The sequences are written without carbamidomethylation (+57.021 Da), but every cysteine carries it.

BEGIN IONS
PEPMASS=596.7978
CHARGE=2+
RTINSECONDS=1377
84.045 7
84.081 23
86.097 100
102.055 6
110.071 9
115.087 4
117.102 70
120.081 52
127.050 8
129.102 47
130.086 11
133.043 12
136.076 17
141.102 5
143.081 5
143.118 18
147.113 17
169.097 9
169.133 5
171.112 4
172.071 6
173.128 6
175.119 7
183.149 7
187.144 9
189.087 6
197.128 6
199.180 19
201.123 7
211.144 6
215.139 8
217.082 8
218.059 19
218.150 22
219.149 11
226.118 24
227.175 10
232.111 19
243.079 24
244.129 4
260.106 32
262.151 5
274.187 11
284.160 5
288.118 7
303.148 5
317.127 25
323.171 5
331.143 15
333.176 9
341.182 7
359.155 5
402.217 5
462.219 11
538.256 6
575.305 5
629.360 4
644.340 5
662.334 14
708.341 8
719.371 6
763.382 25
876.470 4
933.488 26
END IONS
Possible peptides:
#1 VCGLTSIEDAK (prob. 99%)
Modified residues: only the fixed ones; Error: +0.4 ppm; Explained intensity: 49%; Source protein: Multifunctional fusion protein (trpC, B6EJA4); Protein's organism: Aliivibrio salmonicida; Measured neutral mass: 1191.581 Da; Stretches of unproven order: V1-C2
Peak labels: {"E-H2O immonium": 84.045, "K-NH3 immonium": 84.081, "L/I immonium": 86.097, "E immonium": 102.055, "y1-H2O": 129.102, "y1-NH3": 130.086, "C(cam) immonium": 133.043, "y1": 147.113, "y2-NH3": 201.123, "y2": 218.150, "a2": 232.111, "b2": 260.106, "b3": 317.127, "CGL internal": 331.143, "y3": 333.176, "y4": 462.219, "y10-H2O²⁺": 538.256, "y5": 575.305, "y6": 662.334, "y7": 763.382, "y8": 876.470, "y9": 933.488}

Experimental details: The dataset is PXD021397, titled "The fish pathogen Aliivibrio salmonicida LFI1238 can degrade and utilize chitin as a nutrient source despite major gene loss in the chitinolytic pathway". The sample comes from Aliivibrio salmonicida LFI1238. Conditions of this sample: strain: LFI1238; medium: minimal medium with 1% beta-chitin as sole carbon source; time: mid-exponential phase. The protein sample was treated with trypsin for digestion. Recorded with HCD fragmentation (instrument: Q Exactive).